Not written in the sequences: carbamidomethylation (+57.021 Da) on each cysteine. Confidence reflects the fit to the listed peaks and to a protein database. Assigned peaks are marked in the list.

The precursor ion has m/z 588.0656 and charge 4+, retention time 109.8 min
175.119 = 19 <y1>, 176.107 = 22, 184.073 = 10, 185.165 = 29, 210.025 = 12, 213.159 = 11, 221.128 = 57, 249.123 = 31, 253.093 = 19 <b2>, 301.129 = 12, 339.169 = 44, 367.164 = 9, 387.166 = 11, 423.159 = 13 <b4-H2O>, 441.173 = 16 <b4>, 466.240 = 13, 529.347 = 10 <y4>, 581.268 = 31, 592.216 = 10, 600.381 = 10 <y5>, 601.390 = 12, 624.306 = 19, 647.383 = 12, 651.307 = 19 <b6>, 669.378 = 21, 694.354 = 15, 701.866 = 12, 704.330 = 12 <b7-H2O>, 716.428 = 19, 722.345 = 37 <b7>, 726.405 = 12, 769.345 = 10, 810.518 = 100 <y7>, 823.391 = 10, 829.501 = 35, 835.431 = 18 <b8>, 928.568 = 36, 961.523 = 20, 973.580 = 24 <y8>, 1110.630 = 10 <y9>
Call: DHTSPLALISGM(+15.99)HYPLAQLIR (0.99)
Chemical formula: C105H169N29O30S | Calculated mass: 2348.2311 Da | Precursor error: +0.9 ppm | Measured neutral mass: 2348.233 Da | Residues whose order the peaks leave open: D1-H2, T3-S4, P5-L6, I9-M12, P15-L16, Q18-I20
Likely interfering peptide: EQFLVYCEIDSFGR [z=3] - 466.240 y4, 581.268 y5, 694.354 y6, 823.391 y7

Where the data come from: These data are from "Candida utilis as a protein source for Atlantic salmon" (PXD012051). Organism of origin: Salmo salar. Proteins were cut into peptides with trypsin. Instrument = Q Exactive.